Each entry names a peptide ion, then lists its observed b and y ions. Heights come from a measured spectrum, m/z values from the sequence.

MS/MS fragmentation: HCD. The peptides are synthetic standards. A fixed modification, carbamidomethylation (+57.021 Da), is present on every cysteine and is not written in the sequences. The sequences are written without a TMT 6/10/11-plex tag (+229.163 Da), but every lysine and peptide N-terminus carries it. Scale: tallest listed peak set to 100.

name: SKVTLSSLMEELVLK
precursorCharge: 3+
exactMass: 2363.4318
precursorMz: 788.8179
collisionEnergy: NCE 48
ms2:
  - mz: 317.202
    intensity: 13
    ann: "b1"
  - mz: 337.734
    intensity: 21
    ann: "b2++"
  - mz: 376.276
    intensity: 100
    ann: "y1"
  - mz: 387.268
    intensity: 33
    ann: "b3++"
  - mz: 415.781
    intensity: 22
    ann: "y5++"
  - mz: 437.792
    intensity: 84
    ann: "b4++"
  - mz: 489.360
    intensity: 89
    ann: "y2"
  - mz: 494.334
    intensity: 56
    ann: "b5++"
  - mz: 537.850
    intensity: 91
    ann: "b6++"
  - mz: 581.366
    intensity: 81
    ann: "b7++"
  - mz: 588.428
    intensity: 41
    ann: "y3"
  - mz: 637.908
    intensity: 23
    ann: "b8++"
  - mz: 674.460
    intensity: 28
    ann: "b2"
  - mz: 701.512
    intensity: 11
    ann: "y4"
  - mz: 703.428
    intensity: 9
    ann: "b9++"
  - mz: 767.949
    intensity: 6
    ann: "b10++"
  - mz: 773.529
    intensity: 18
    ann: "b3"
  - mz: 830.555
    intensity: 20
    ann: "y5"
  - mz: 874.576
    intensity: 22
    ann: "b4"
  - mz: 987.660
    intensity: 15
    ann: "b5"
  - mz: 1074.692
    intensity: 14
    ann: "b6"
  - mz: 1161.724
    intensity: 11
    ann: "b7"
  - mz: 1274.808
    intensity: 4
    ann: "b8"
  - mz: 1377.786
    intensity: 1
    ann: "y10"
  - mz: 1405.849
    intensity: 1
    ann: "b9"
  - mz: 1534.891
    intensity: 1
    ann: "b10"

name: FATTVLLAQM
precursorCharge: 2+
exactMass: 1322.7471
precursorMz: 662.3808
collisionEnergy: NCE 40
ms2:
  - mz: 150.058
    intensity: 9
    ann: "y1"
  - mz: 278.117
    intensity: 5
    ann: "y2"
  - mz: 349.154
    intensity: 1
    ann: "y3"
  - mz: 377.239
    intensity: 12
    ann: "b1"
  - mz: 448.276
    intensity: 11
    ann: "b2"
  - mz: 549.323
    intensity: 14
    ann: "b3"
  - mz: 650.371
    intensity: 69
    ann: "b4"
  - mz: 749.440
    intensity: 100
    ann: "b5"
  - mz: 862.524
    intensity: 57
    ann: "b6"
  - mz: 975.608
    intensity: 7
    ann: "b7"

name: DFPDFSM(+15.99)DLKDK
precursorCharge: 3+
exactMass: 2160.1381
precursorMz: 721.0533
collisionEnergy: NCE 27
ms2:
  - mz: 345.197
    intensity: 20
    ann: "b1"
  - mz: 376.276
    intensity: 40
    ann: "y1"
  - mz: 424.784
    intensity: 4
    ann: "y3++"
  - mz: 481.326
    intensity: 100
    ann: "y4++"
  - mz: 491.303
    intensity: 5
    ann: "y2"
  - mz: 492.266
    intensity: 20
    ann: "b2"
  - mz: 538.839
    intensity: 4
    ann: "y5++"
  - mz: 612.357
    intensity: 4
    ann: "y6++"
  - mz: 655.873
    intensity: 7
    ann: "y7++"
  - mz: 704.345
    intensity: 35
    ann: "b4"
  - mz: 729.407
    intensity: 49
    ann: "y8++"
  - mz: 835.447
    intensity: 18
    ann: "y10++"
  - mz: 835.929
    intensity: 18
    ann: "b10++"
  - mz: 893.442
    intensity: 27
    ann: "b11++"
  - mz: 908.981
    intensity: 13
    ann: "y11++"
  - mz: 1200.508
    intensity: 11
    ann: "b8"

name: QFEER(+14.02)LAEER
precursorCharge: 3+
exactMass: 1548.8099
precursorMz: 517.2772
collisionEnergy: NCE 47
ms2:
  - mz: 120.081
    intensity: 40
    ann: "imm(F)"
  - mz: 175.119
    intensity: 100
    ann: "y1"
  - mz: 304.162
    intensity: 75
    ann: "y2"
  - mz: 358.229
    intensity: 67
    ann: "b1"
  - mz: 394.225
    intensity: 7
    ann: "y6++"
  - mz: 433.204
    intensity: 9
    ann: "y3"
  - mz: 458.746
    intensity: 9
    ann: "y7++"
  - mz: 467.253
    intensity: 12
    ann: "b5++"
  - mz: 504.241
    intensity: 32
    ann: "y4"
  - mz: 505.297
    intensity: 27
    ann: "b2"
  - mz: 523.795
    intensity: 2
    ann: "b6++"
  - mz: 559.314
    intensity: 2
    ann: "b7++"
  - mz: 617.325
    intensity: 31
    ann: "y5"
  - mz: 623.835
    intensity: 3
    ann: "b8++"
  - mz: 634.340
    intensity: 28
    ann: "b3"
  - mz: 688.356
    intensity: 3
    ann: "b9++"
  - mz: 763.382
    intensity: 11
    ann: "b4"
  - mz: 1045.527
    intensity: 2
    ann: "y8"

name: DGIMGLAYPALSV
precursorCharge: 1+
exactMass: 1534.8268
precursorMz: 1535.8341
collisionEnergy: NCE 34
ms2:
  - mz: 345.197
    intensity: 14
    ann: "b1"
  - mz: 402.219
    intensity: 10
    ann: "b2"
  - mz: 486.292
    intensity: 9
    ann: "y5"
  - mz: 515.303
    intensity: 26
    ann: "b3"
  - mz: 646.343
    intensity: 21
    ann: "b4"
  - mz: 649.356
    intensity: 4
    ann: "y6"
  - mz: 703.365
    intensity: 40
    ann: "b5"
  - mz: 816.449
    intensity: 64
    ann: "b6"
  - mz: 887.486
    intensity: 100
    ann: "b7"
  - mz: 1050.549
    intensity: 52
    ann: "b8"
  - mz: 1147.602
    intensity: 2
    ann: "b9"
  - mz: 1218.639
    intensity: 8
    ann: "b10"
  - mz: 1331.723
    intensity: 3
    ann: "b11"
  - mz: 1418.755
    intensity: 1
    ann: "b12"

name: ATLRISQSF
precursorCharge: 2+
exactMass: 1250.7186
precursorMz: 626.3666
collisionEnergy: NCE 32
ms2:
  - mz: 166.086
    intensity: 54
    ann: "y1"
  - mz: 253.118
    intensity: 68
    ann: "y2"
  - mz: 301.207
    intensity: 56
    ann: "b1"
  - mz: 336.224
    intensity: 62
    ann: "b4++"
  - mz: 381.177
    intensity: 14
    ann: "y3"
  - mz: 392.766
    intensity: 8
    ann: "b5++"
  - mz: 402.255
    intensity: 34
    ann: "b2"
  - mz: 436.282
    intensity: 30
    ann: "b6++"
  - mz: 500.311
    intensity: 76
    ann: "b7++"
  - mz: 515.339
    intensity: 44
    ann: "b3"
  - mz: 543.827
    intensity: 100
    ann: "b8++"
  - mz: 737.394
    intensity: 14
    ann: "y6"
  - mz: 850.478
    intensity: 18
    ann: "y7"
  - mz: 871.556
    intensity: 12
    ann: "b6"
  - mz: 951.526
    intensity: 84
    ann: "y8"
  - mz: 999.615
    intensity: 14
    ann: "b7"

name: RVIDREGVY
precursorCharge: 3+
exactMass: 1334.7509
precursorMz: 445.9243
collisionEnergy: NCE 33
ms2:
  - mz: 182.081
    intensity: 100
    ann: "y1"
  - mz: 193.639
    intensity: 25
    ann: "b1++"
  - mz: 243.174
    intensity: 3
    ann: "b2++"
  - mz: 281.150
    intensity: 5
    ann: "y2"
  - mz: 299.716
    intensity: 3
    ann: "b3++"
  - mz: 357.229
    intensity: 47
    ann: "b4++"
  - mz: 435.280
    intensity: 5
    ann: "b5++"
  - mz: 499.801
    intensity: 3
    ann: "b6++"
  - mz: 528.312
    intensity: 15
    ann: "b7++"
  - mz: 577.846
    intensity: 12
    ann: "b8++"
  - mz: 623.315
    intensity: 19
    ann: "y5"
  - mz: 713.451
    intensity: 3
    ann: "b4"
  - mz: 738.342
    intensity: 10
    ann: "y6"
  - mz: 851.426
    intensity: 7
    ann: "y7"
  - mz: 950.494
    intensity: 5
    ann: "y8"

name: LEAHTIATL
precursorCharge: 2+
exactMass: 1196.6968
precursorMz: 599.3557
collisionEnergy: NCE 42
ms2:
  - mz: 132.102
    intensity: 3
    ann: "y1"
  - mz: 233.150
    intensity: 8
    ann: "y2"
  - mz: 340.700
    intensity: 91
    ann: "b4++"
  - mz: 343.254
    intensity: 8
    ann: "b1"
  - mz: 391.224
    intensity: 66
    ann: "b5++"
  - mz: 447.766
    intensity: 3
    ann: "b6++"
  - mz: 472.297
    intensity: 41
    ann: "b2"
  - mz: 483.285
    intensity: 4
    ann: "b7++"
  - mz: 543.334
    intensity: 100
    ann: "b3"
  - mz: 680.393
    intensity: 19
    ann: "b4"
  - mz: 781.441
    intensity: 6
    ann: "b5"
  - mz: 894.525
    intensity: 1
    ann: "b6"

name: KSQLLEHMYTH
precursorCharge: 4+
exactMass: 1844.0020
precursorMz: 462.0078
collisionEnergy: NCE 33
ms2:
  - mz: 156.077
    intensity: 88
    ann: "y1"
  - mz: 257.124
    intensity: 16
    ann: "y2"
  - mz: 294.218
    intensity: 6
    ann: "b1++"
  - mz: 337.734
    intensity: 6
    ann: "b2++"
  - mz: 344.647
    intensity: 18
    ann: "y5++"
  - mz: 401.763
    intensity: 55
    ann: "b3++"
  - mz: 409.169
    intensity: 2
    ann: "y6++"
  - mz: 420.188
    intensity: 16
    ann: "y3"
  - mz: 432.268
    intensity: 35
    ann: "b7+++"
  - mz: 458.305
    intensity: 65
    ann: "b4++"
  - mz: 475.948
    intensity: 6
    ann: "b8+++"
  - mz: 514.847
    intensity: 41
    ann: "b5++"
  - mz: 530.302
    intensity: 4
    ann: "b9+++"
  - mz: 551.228
    intensity: 18
    ann: "y4"
  - mz: 563.985
    intensity: 6
    ann: "b10+++"
  - mz: 579.368
    intensity: 100
    ann: "b6++"
  - mz: 647.898
    intensity: 16
    ann: "b7++"
  - mz: 688.287
    intensity: 6
    ann: "y5"
  - mz: 713.418
    intensity: 2
    ann: "b8++"
  - mz: 817.330
    intensity: 2
    ann: "y6"
  - mz: 1157.729
    intensity: 1
    ann: "b6"

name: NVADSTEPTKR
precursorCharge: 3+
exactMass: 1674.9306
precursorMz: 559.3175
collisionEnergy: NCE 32
ms2:
  - mz: 175.119
    intensity: 13
    ann: "y1"
  - mz: 266.692
    intensity: 1
    ann: "y2++"
  - mz: 344.213
    intensity: 8
    ann: "b1"
  - mz: 365.742
    intensity: 69
    ann: "y4++"
  - mz: 430.264
    intensity: 3
    ann: "y5++"
  - mz: 443.282
    intensity: 9
    ann: "b2"
  - mz: 480.787
    intensity: 2
    ann: "y6++"
  - mz: 514.319
    intensity: 6
    ann: "b3"
  - mz: 524.303
    intensity: 100
    ann: "y7++"
  - mz: 581.817
    intensity: 4
    ann: "y8++"
  - mz: 617.335
    intensity: 11
    ann: "y9++"
  - mz: 629.346
    intensity: 69
    ann: "b4"
  - mz: 666.870
    intensity: 12
    ann: "y10++"
  - mz: 716.378
    intensity: 8
    ann: "b5"
  - mz: 730.477
    intensity: 8
    ann: "y4"
  - mz: 751.417
    intensity: 19
    ann: "b10++"
  - mz: 817.425
    intensity: 8
    ann: "b6"
  - mz: 859.520
    intensity: 2
    ann: "y5"
  - mz: 946.468
    intensity: 37
    ann: "b7"
  - mz: 1047.600
    intensity: 2
    ann: "y7"
  - mz: 1162.627
    intensity: 2
    ann: "y8"

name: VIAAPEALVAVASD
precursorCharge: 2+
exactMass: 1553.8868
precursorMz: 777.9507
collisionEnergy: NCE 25
ms2:
  - mz: 221.077
    intensity: 23
    ann: "y2"
  - mz: 292.114
    intensity: 15
    ann: "y3"
  - mz: 391.182
    intensity: 23
    ann: "y4"
  - mz: 462.219
    intensity: 23
    ann: "y5"
  - mz: 584.397
    intensity: 31
    ann: "b4"
  - mz: 810.492
    intensity: 15
    ann: "b6"
  - mz: 881.529
    intensity: 100
    ann: "b7"
  - mz: 994.613
    intensity: 92
    ann: "b8"
  - mz: 1093.682
    intensity: 69
    ann: "b9"
  - mz: 1164.719
    intensity: 54
    ann: "b10"
  - mz: 1263.787
    intensity: 15
    ann: "b11"

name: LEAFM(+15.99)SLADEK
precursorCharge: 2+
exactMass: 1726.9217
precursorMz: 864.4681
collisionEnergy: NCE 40
ms2:
  - mz: 343.254
    intensity: 62
    ann: "b1"
  - mz: 376.276
    intensity: 56
    ann: "y1"
  - mz: 472.297
    intensity: 100
    ann: "b2"
  - mz: 505.318
    intensity: 87
    ann: "y2"
  - mz: 543.334
    intensity: 64
    ann: "b3"
  - mz: 620.345
    intensity: 20
    ann: "y3"
  - mz: 690.402
    intensity: 34
    ann: "b4"
  - mz: 691.382
    intensity: 24
    ann: "y4"
  - mz: 804.466
    intensity: 14
    ann: "y5"
  - mz: 837.438
    intensity: 2
    ann: "b5"
  - mz: 891.498
    intensity: 13
    ann: "y6"
  - mz: 924.470
    intensity: 2
    ann: "b6"

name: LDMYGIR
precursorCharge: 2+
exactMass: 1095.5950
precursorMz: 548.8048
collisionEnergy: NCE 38
ms2:
  - mz: 175.119
    intensity: 100
    ann: "y1"
  - mz: 288.203
    intensity: 4
    ann: "y2"
  - mz: 343.254
    intensity: 17
    ann: "b1"
  - mz: 345.224
    intensity: 8
    ann: "y3"
  - mz: 458.281
    intensity: 86
    ann: "b2"
  - mz: 508.288
    intensity: 9
    ann: "y4"
  - mz: 589.322
    intensity: 52
    ann: "b3"
  - mz: 639.328
    intensity: 88
    ann: "y5"
  - mz: 752.385
    intensity: 25
    ann: "b4"
  - mz: 754.355
    intensity: 24
    ann: "y6"
  - mz: 809.406
    intensity: 87
    ann: "b5"
  - mz: 922.491
    intensity: 14
    ann: "b6"